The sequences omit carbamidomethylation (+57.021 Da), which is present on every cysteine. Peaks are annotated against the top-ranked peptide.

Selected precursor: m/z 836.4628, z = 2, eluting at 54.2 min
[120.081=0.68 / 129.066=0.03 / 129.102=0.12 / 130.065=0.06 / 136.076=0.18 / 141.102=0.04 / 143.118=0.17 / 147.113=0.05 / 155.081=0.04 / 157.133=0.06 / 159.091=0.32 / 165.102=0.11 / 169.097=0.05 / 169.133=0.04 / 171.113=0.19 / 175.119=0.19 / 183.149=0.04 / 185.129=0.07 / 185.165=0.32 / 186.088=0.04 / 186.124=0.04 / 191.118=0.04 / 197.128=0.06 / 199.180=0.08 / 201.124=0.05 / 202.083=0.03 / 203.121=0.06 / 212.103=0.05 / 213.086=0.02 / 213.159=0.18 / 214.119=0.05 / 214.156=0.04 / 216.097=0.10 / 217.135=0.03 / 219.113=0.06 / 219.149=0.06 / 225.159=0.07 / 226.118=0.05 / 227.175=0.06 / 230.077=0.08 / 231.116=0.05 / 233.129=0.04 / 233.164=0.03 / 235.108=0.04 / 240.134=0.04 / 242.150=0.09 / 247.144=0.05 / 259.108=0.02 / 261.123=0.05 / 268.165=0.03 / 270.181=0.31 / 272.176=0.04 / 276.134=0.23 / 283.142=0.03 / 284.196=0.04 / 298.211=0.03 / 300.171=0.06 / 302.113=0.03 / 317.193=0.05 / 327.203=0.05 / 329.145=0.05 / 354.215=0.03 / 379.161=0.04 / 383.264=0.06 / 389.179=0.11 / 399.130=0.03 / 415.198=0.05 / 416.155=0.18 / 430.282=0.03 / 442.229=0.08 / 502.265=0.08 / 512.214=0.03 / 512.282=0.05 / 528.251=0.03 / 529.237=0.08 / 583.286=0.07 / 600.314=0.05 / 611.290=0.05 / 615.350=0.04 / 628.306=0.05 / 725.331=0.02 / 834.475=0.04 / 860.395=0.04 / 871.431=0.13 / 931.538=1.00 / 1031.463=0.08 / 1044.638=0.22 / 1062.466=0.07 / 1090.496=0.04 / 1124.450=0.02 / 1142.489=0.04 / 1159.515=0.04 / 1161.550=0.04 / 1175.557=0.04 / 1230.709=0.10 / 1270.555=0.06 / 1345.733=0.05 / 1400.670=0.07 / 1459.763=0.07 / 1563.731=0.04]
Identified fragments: 931.54 (y8); 185.17 (a2); 159.09 (imm. W); 1044.64 (y9); 175.12 (y1); 136.08 (imm. Y); 416.16 (int(NDW)); 213.16 (b2); 389.18 (int(PYQ)); 1230.71 (y10); 442.23 (b4); 502.27 (int(LPYQ)); 529.24 (int(NDWL)); 1459.76 (y12); 300.17 (y3-NH3); 317.19 (y3); 600.31 (a5); 628.31 (b5); 329.15 (int(VND)); 327.20 (b3); 415.20 (int(DWL)); 611.29 (b5-NH3); 1345.73 (y11); 834.48 (y7); 615.35 (int(PYQLL)); 298.21 (int(LLA)); 430.28 (y4)
Best match: LVNDWLPYQLLAAR
ID confidence: 0.99
Modified residues: none | Monoisotopic mass: 1670.9144 Da | Backbone bonds with an ion: 9 of 13 | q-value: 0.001 | Precursor neutral mass: 1670.911 Da | Order not shown by the fragments: L1-V2, Y8-L10

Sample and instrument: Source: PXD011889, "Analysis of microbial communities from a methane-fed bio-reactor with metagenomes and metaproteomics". The proteins had been digested by trypsin. Instrument and fragmentation method: Q Exactive Plus, HCD.